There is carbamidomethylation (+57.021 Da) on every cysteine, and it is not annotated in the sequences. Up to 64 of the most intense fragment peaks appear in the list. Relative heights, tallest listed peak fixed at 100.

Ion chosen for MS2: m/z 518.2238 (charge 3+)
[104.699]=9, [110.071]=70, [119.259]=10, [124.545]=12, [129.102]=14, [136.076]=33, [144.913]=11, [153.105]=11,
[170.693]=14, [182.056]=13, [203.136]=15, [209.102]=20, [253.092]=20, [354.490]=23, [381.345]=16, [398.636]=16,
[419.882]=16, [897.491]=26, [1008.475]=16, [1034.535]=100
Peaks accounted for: none
Rank 1: no confident match
Observed mass: 1551.650 Da

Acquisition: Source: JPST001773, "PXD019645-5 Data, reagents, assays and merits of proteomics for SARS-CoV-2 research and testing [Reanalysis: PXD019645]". Cell lysate digested and fractionated offline (about 48 fractions); fractions analysed by LC-MS/MS on an Orbitrap Fusion Lumos, processed with MaxQuant. For digestion, trypsin was used. MS used: Orbitrap Fusion Lumos.